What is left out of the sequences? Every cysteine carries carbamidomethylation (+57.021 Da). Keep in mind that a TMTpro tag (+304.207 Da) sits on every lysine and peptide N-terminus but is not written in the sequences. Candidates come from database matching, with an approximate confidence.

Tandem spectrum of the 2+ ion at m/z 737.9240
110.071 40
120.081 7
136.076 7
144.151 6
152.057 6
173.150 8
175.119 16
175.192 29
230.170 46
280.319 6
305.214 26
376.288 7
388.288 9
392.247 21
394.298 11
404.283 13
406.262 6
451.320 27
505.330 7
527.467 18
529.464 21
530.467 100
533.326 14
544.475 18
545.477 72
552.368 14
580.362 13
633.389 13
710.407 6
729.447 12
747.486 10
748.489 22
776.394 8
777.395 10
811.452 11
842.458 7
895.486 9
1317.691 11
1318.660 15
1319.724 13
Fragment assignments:
mz,ion
120.08,imm F
305.21,tag ion
392.25,b1
451.32,y1
505.33,b2
580.36,y2
633.39,b3
842.46,y4
895.49,b5
Shortlist:
  SLQFDEK	90%
Modified residues: only the fixed ones
Formula: C54[13C]14H109N11[15N]4O20
Monoisotopic mass: 1473.8324 Da
Precursor error: +0.7 ppm
Share of listed intensity explained: 18%
Bond coverage: 5 of 6
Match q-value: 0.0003
Neutral mass: 1473.833 Da

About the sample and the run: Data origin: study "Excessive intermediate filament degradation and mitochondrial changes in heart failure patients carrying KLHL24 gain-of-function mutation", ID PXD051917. Sample origin: Homo sapiens. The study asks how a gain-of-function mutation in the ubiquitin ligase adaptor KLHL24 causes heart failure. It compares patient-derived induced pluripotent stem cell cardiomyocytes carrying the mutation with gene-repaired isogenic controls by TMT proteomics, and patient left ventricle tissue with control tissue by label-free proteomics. The peptides come from proteins digested with trypsin. The measurements used Orbitrap Exploris 480 as the mass spectrometer and HCD for fragmentation.